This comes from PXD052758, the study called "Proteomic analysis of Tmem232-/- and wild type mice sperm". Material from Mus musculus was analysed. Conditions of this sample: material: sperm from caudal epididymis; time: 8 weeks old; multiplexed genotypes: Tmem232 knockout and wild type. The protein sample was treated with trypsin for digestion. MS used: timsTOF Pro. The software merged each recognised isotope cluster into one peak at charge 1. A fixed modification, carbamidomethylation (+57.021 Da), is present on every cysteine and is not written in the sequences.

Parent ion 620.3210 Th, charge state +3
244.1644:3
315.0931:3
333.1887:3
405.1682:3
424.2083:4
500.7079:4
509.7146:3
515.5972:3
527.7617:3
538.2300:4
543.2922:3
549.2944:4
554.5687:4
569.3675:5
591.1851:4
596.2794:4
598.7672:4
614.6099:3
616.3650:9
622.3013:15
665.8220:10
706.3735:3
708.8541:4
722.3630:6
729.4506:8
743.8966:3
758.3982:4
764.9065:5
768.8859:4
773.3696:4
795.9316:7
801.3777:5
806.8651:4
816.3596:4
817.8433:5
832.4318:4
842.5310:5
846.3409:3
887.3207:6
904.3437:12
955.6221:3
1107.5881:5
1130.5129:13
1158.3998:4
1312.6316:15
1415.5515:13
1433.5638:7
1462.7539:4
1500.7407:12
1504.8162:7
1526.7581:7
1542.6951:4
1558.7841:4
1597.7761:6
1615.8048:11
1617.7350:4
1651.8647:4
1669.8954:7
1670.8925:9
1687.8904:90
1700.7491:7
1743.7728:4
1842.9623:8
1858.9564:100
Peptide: GNPSGIQPDLLISLTAPK, carrying a calcium ion in place of two protons (+37.947 Da) at an undetermined site
Estimated probability: 40%
Measured neutral mass: 1857.941 Da
Labelled peaks:
m/z 244.1644: y2
m/z 616.3650: y6
m/z 729.4506: y7
m/z 743.8966: y14-NH3++
m/z 795.9316: y15++
m/z 842.5310: y8
m/z 887.3207: b9-NH3
m/z 904.3437: b9
m/z 955.6221: y9
m/z 1130.5129: b11
m/z 1312.6316: b13-H2O
m/z 1526.7581: b15-H2O
m/z 1597.7761: b16-H2O
m/z 1615.8048: b16
m/z 1669.8954: y16-H2O
m/z 1670.8925: y16-H2O iso1
m/z 1687.8904: y16
m/z 1858.9564: p